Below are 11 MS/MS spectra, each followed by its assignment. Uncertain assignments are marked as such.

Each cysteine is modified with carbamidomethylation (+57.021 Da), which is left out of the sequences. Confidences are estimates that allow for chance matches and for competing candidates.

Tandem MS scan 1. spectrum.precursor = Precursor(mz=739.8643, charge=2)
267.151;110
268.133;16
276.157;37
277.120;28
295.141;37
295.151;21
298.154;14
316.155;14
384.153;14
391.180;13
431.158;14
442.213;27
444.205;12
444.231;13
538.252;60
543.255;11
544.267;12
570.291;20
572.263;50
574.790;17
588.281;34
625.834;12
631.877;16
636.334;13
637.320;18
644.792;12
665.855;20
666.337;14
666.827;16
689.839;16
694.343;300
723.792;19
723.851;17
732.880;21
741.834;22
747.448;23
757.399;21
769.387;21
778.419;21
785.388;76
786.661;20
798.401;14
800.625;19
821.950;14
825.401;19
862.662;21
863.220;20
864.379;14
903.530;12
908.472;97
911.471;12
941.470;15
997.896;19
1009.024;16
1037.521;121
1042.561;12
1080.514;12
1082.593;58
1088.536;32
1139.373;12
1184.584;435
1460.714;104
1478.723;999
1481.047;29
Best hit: FFFEK[+86.0368]GVFDEK - fairly high
Molecular formula: C73H99N13O20; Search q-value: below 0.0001
Annotated peaks: a2 = 267.151 | y2 = 276.157 | FE internal = 277.120 | b2 = 295.141 | y3 = 391.180 | b3 = 442.213 | y4 = 538.252 | y5 = 637.320 | y10^2 = 666.337 | y6 = 694.343 | b5 = 785.388 | y7 = 908.472 | b7 = 941.470 | y8 = 1037.521 | b8 = 1088.536 | y9 = 1184.584 | precursor = 1478.723

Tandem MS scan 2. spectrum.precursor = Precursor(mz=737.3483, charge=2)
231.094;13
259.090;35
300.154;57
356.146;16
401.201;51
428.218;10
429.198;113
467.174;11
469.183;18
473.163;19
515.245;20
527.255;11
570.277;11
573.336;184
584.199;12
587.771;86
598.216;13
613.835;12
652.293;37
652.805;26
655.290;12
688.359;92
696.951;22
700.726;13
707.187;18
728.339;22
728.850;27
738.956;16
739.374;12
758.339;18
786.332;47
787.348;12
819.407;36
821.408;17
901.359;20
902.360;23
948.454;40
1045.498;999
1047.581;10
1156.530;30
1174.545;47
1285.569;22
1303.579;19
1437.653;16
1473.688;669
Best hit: GLEEPEMDPK[+86.0368]SR - fairly high
Molecular formula: C61H100N16O24S; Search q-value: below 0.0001
Annotated peaks: EE internal = 259.090 | b3 = 300.154 | EEP internal = 356.146 | y6-H2O^2 = 401.201 | b4 = 429.198 | y4 = 573.336 | y9^2 = 587.771 | y10^2 = 652.293 | b6 = 655.290 | y5 = 688.359 | precursor-H2O^2 = 728.339 | a7 = 758.339 | b7 = 786.332 | y6 = 819.407 | b8 = 901.359 | b8 isotope = 902.360 | y7 = 948.454 | y8 = 1045.498 | y9-H2O = 1156.530 | y9 = 1174.545 | y10-H2O = 1285.569 | y10 = 1303.579 | precursor = 1473.688

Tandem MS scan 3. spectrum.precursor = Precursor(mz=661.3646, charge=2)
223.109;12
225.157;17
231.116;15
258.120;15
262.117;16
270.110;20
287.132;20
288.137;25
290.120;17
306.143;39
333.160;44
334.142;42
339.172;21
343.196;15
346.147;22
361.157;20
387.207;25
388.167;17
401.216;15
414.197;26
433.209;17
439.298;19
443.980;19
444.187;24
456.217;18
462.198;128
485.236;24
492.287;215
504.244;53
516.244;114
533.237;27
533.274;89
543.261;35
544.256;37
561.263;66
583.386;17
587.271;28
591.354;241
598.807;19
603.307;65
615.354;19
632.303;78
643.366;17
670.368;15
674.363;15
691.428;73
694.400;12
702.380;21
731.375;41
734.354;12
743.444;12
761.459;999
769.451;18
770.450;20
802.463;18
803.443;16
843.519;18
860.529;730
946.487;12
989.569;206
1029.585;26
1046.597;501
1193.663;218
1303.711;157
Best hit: GAFGEVAVVK[+86.0368]MK - fairly high
Molecular formula: C60H100N14O17S; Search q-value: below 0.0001
Annotated peaks: b3-H2O = 258.120 | b4 = 333.160 | FGE internal = 334.142 | FGEV internal = 433.209 | b5-H2O = 444.187 | b5 = 462.198 | y3 = 492.287 | a6 = 533.274 | b6-H2O = 543.261 | b6 = 561.263 | y4 = 591.354 | b7 = 632.303 | b8 = 731.375 | y6 = 761.459 | y7 = 860.529 | y8 = 989.569 | y9 = 1046.597 | y10 = 1193.663

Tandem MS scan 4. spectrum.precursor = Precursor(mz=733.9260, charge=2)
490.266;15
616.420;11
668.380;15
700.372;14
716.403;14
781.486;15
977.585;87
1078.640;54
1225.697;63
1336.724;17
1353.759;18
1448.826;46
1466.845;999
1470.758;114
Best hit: LQFTPQHK[+86.0368]LLR - very low
Annotated peaks: b4 = 490.266 | y10-H2O^2 = 668.380 | y7 = 977.585 | y8 = 1078.640 | y9 = 1225.697 | y10-NH3 = 1336.724 | y10 = 1353.759 | precursor = 1466.845

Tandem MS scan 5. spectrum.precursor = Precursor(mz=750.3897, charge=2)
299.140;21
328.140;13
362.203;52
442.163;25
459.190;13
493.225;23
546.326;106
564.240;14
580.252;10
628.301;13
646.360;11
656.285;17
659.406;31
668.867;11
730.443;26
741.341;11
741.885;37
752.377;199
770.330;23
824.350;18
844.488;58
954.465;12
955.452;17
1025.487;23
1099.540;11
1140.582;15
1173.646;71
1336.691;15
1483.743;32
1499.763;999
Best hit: YYDK[+86.0368]NAIAITNK - fairly high
Molecular formula: C68H106N16O22; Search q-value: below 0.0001
Annotated peaks: a2 = 299.140 | y3 = 362.203 | b3 = 442.163 | YDK[+86.0368] internal = 493.225 | y5 = 546.326 | a4 = 628.301 | b4 = 656.285 | y6 = 659.406 | y11^2 = 668.867 | y7 = 730.443 | precursor-NH3^2 = 741.885 | b5 = 770.330 | b6-NH3 = 824.350 | y8 = 844.488 | b7 = 954.465 | b8 = 1025.487 | y10 = 1173.646 | y11 = 1336.691 | precursor = 1499.763

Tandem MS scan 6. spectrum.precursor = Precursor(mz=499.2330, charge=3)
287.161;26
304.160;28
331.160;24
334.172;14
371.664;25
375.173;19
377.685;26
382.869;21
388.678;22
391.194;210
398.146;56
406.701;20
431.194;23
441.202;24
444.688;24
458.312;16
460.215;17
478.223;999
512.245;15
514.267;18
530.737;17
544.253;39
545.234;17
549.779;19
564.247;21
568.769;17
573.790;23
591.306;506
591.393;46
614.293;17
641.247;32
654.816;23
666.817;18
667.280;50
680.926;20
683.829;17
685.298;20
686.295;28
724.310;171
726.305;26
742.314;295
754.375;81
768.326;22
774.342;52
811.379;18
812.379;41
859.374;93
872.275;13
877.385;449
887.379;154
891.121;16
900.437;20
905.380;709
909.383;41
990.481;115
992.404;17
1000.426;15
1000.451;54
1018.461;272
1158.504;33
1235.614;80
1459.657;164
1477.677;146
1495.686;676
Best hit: EMHK[+72.0211]SGYLSSER - fairly high
Molecular formula: C62H98N18O23S; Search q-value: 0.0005
Annotated peaks: y2 = 304.160 | b6^2 = 371.664 | y6^2 = 377.685 | y3 = 391.194 | b3 = 398.146 | y8-NH3^2 = 441.202 | b7-NH3^2 = 444.688 | y4-H2O = 460.215 | y4 = 478.223 | b9-H2O^2 = 544.253 | y9^2 = 549.779 | y5 = 591.306 | b5-H2O = 667.280 | y11^2 = 683.829 | b5 = 685.298 | b6-H2O = 724.310 | b6 = 742.314 | y6 = 754.375 | y7 = 811.379 | a7 = 877.385 | b7-H2O = 887.379 | b7 = 905.380 | b8-H2O = 1000.451 | b8 = 1018.461 | y10 = 1235.614 | precursor = 1495.686

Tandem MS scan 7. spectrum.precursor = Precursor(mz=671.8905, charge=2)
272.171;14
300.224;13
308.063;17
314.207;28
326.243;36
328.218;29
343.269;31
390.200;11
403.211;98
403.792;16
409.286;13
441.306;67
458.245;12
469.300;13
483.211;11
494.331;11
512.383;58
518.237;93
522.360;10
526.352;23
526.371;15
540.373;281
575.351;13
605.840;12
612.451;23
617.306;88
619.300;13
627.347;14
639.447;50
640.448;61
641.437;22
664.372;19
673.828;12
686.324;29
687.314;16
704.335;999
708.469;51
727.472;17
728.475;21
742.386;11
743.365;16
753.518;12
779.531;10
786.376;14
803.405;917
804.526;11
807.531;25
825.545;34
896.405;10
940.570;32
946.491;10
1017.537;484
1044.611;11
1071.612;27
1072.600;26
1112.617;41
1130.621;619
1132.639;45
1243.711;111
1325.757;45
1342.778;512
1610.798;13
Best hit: VLLK[+86.0368]VSVDMPR - fairly high
Molecular formula: C60H107N15O17S; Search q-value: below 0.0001
Annotated peaks: y2 = 272.171 | K[+86.0368]V internal = 314.207 | b3 = 326.243 | y3 = 403.211 | LLK[+86.0368] internal = 441.306 | y4 = 518.237 | b4-H2O = 522.360 | b4 = 540.373 | y5 = 617.306 | b5 = 639.447 | y6-H2O = 686.324 | y6-NH3 = 687.314 | y6 = 704.335 | b6-H2O = 708.469 | y7-NH3 = 786.376 | y7 = 803.405 | b7-H2O = 807.531 | b7 = 825.545 | b8 = 940.570 | y8 = 1017.537 | b9 = 1071.612 | y9-H2O = 1112.617 | y9 = 1130.621 | y10 = 1243.711 | precursor = 1342.778

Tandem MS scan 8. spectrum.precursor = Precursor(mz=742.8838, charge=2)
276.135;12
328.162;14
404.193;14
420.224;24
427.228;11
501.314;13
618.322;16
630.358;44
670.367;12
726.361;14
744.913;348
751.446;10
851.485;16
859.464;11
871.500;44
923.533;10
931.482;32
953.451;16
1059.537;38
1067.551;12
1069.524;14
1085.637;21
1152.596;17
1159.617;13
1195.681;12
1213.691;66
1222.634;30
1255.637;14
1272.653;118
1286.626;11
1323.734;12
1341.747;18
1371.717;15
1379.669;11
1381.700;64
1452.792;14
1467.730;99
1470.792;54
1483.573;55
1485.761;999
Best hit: NFANDATFEIKK[+86.0368] at M+1 - very low
Annotated peaks: y6 = 851.485 | y10 = 1222.634

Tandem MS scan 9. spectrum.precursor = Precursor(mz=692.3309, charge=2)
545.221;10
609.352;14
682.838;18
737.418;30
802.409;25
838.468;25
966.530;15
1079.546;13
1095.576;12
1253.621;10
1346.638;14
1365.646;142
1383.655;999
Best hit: EVDTHK[+86.0368]YYSR - very low
Annotated peaks: y5 = 802.409 | precursor = 1383.655

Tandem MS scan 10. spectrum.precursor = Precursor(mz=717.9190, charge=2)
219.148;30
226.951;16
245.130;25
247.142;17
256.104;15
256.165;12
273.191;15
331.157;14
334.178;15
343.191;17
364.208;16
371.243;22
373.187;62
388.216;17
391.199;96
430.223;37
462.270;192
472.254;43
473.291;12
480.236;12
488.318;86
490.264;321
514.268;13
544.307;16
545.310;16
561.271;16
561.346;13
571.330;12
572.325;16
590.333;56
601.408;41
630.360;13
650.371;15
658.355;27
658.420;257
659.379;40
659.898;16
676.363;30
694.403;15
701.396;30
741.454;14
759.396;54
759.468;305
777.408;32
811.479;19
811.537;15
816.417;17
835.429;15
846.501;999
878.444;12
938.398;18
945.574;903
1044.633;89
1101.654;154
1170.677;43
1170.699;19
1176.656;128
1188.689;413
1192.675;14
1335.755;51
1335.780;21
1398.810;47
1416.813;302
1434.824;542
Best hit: VFSGVVSTGLK[+86.0368]VR - fairly high
Molecular formula: C65H111N17O19; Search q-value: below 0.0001
Annotated peaks: a2 = 219.148 | b2 = 247.142 | GVV internal = 256.165 | b3 = 334.178 | b4-H2O = 373.187 | b4 = 391.199 | a5 = 462.270 | b5-H2O = 472.254 | y8^2 = 473.291 | y3 = 488.318 | b5 = 490.264 | b6-H2O = 571.330 | b11-H2O^2 = 572.325 | y4 = 601.408 | b7-H2O = 658.355 | y5 = 658.420 | y12-H2O^2 = 659.379 | b7 = 676.363 | y6-H2O = 741.454 | b8-H2O = 759.396 | y6 = 759.468 | b8 = 777.408 | b9-H2O = 816.417 | y7 = 846.501 | y8 = 945.574 | y9 = 1044.633 | y10 = 1101.654 | y11-H2O = 1170.677 | y11 = 1188.689 | y12 = 1335.755 | precursor = 1434.824

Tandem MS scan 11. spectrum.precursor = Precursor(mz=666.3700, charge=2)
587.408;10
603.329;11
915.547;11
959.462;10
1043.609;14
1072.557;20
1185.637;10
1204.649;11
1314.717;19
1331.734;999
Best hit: KCQQAEK[+86.0368]ILK - low
Annotated peaks: y4 = 587.408 | y7 = 915.547 | b7 = 959.462 | y8 = 1043.609 | b8 = 1072.557 | b9 = 1185.637 | precursor = 1331.734

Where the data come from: The sample originates from Mus musculus. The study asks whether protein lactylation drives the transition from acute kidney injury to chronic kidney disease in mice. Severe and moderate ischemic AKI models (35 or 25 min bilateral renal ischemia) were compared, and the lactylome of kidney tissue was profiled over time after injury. Digestion was done with trypsin. Acquisition was done on timsTOF Pro. The peak lists were processed by MaxQuant, which moves fragments of known charge to their 1+ m/z.